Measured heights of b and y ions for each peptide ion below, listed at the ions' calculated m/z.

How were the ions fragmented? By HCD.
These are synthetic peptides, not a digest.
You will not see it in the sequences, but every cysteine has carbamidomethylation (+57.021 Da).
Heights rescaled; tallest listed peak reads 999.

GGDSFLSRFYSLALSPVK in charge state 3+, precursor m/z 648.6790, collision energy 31
* 115.05 (97) = b2
* 147.11 (153) = y1
* 230.08 (163) = b3
* 246.18 (20) = y2
* 317.11 (153) = b4
* 343.23 (356) = y3
* 430.27 (226) = y4
* 464.18 (70) = b5
* 543.35 (180) = y5
* 614.39 (331) = y6
* 640.87 (81) = y11 2+
* 684.39 (373) = y12 2+
* 727.47 (125) = y7
* 740.93 (999) = y13 2+
* 814.46 (519) = y14 2+
* 820.39 (29) = b8
* 857.98 (177) = y15 2+
* 915.49 (80) = y16 2+
* 977.57 (32) = y9
* 1130.53 (22) = b10
* 1217.56 (55) = b11

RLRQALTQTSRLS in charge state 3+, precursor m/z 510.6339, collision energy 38
* 106.05 (572) = y1
* 213.65 (343) = b3 2+
* 219.13 (148) = y2
* 270.19 (81) = b2
* 277.68 (190) = b4 2+
* 313.20 (188) = b5 2+
* 369.74 (152) = b6 2+
* 375.24 (100) = y3
* 420.26 (275) = b7 2+
* 426.29 (155) = b3
* 462.27 (387) = y4
* 484.29 (434) = b8 2+
* 534.82 (375) = b9 2+
* 563.31 (999) = y5
* 578.33 (456) = b10 2+
* 630.85 (76) = y11 2+
* 687.40 (231) = y12 2+
* 691.37 (664) = y6
* 792.42 (890) = y7
* 905.51 (191) = y8
* 976.54 (116) = y9
* 1104.60 (101) = y10

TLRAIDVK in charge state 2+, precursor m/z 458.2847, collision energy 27
* 147.11 (182) = y1
* 215.14 (8) = b2
* 246.18 (745) = y2
* 335.70 (15) = b6 2+
* 351.22 (1) = y6 2+
* 361.21 (10) = y3
* 371.24 (18) = b3
* 385.23 (1) = b7 2+
* 407.76 (2) = y7 2+
* 442.28 (5) = b4
* 545.33 (6) = y5
* 555.36 (16) = b5
* 670.39 (999) = b6
* 701.43 (5) = y6
* 769.46 (104) = b7
* 814.51 (1) = y7

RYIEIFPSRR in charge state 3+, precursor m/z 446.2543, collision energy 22
* 175.12 (158) = y1
* 258.16 (512) = y4 2+
* 281.65 (30) = b4 2+
* 331.69 (187) = y5 2+
* 338.19 (32) = b5 2+
* 388.23 (999) = y6 2+
* 411.73 (46) = b6 2+
* 418.25 (73) = y3
* 433.26 (44) = b3
* 509.30 (63) = y8 2+
* 515.30 (768) = y4
* 562.30 (741) = b4
* 581.82 (216) = b9 2+
* 590.83 (329) = y9 2+
* 662.37 (55) = y5
* 675.38 (650) = b5
* 822.45 (181) = b6

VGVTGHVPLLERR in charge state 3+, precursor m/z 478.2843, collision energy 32
* 157.10 (114) = b2
* 166.11 (24) = y2 2+
* 175.12 (347) = y1
* 256.17 (32) = b3
* 331.22 (77) = y2
* 357.21 (23) = b4
* 392.25 (91) = y6 2+
* 441.78 (75) = y7 2+
* 510.31 (135) = y8 2+
* 538.82 (384) = y9 2+
* 551.29 (94) = b6
* 589.34 (840) = y10 2+
* 638.88 (189) = y11 2+
* 667.39 (999) = y12 2+
* 783.48 (207) = y6
* 882.55 (36) = y7

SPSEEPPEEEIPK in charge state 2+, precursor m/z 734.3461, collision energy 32
* 147.11 (177) = y1
* 185.09 (343) = b2
* 244.17 (519) = y2
* 272.12 (99) = b3
* 401.17 (163) = b4
* 469.75 (134) = y8 2+
* 530.21 (270) = b5
* 841.43 (115) = y7
* 938.48 (999) = y8
* 1067.53 (119) = y9
* 1196.57 (65) = y10
* 1283.60 (119) = y11

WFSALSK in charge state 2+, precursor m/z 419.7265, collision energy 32
* 147.11 (421) = y1
* 234.14 (963) = y2
* 334.15 (27) = b2
* 347.23 (395) = y3
* 418.27 (289) = y4
* 505.30 (934) = y5
* 652.37 (999) = y6
* 692.34 (39) = b6

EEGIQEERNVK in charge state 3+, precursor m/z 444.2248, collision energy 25
* 147.11 (77) = y1
* 259.09 (48) = b2
* 323.19 (49) = y5 2+
* 387.71 (198) = y6 2+
* 451.74 (915) = y7 2+
* 508.28 (91) = y8 2+
* 536.79 (999) = y9 2+
* 601.31 (64) = y10 2+

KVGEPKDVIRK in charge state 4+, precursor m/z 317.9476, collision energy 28
* 147.11 (73) = y1
* 208.65 (23) = y3 2+
* 228.17 (28) = b2
* 258.19 (272) = y4 2+
* 285.85 (706) = y7 3+
* 303.21 (238) = y2
* 315.70 (170) = y5 2+
* 322.86 (34) = b9 3+
* 377.71 (19) = b7 2+
* 379.75 (299) = y6 2+
* 380.90 (77) = y10 3+
* 414.23 (54) = b4
* 416.30 (388) = y3
* 428.27 (999) = y7 2+
* 483.78 (147) = b9 2+
* 515.37 (212) = y4
* 521.31 (587) = y9 2+
* 630.39 (727) = y5
* 758.49 (162) = y6
* 855.54 (168) = y7

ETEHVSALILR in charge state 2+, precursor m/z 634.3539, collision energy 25
* 175.12 (100) = y1
* 231.10 (20) = b2
* 288.20 (58) = y2
* 401.29 (53) = y3
* 454.79 (619) = y8 2+
* 497.20 (231) = b4
* 514.37 (65) = y4
* 519.31 (224) = y9 2+
* 569.83 (182) = y10 2+
* 585.41 (114) = y5
* 596.27 (350) = b5
* 672.44 (999) = y6
* 683.30 (23) = b6
* 754.34 (23) = b7
* 771.51 (562) = y7
* 867.42 (27) = b8
* 908.57 (175) = y8
* 980.50 (54) = b9
* 1037.61 (74) = y9
* 1093.59 (23) = b10

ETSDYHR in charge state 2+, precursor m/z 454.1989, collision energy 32
* 175.12 (637) = y1
* 231.10 (69) = b2
* 295.64 (115) = y4 2+
* 312.18 (511) = y2
* 339.15 (297) = y5 2+
* 389.68 (137) = y6 2+
* 475.24 (808) = y3
* 590.27 (424) = y4
* 677.30 (999) = y5
* 733.28 (25) = b6
* 778.35 (136) = y6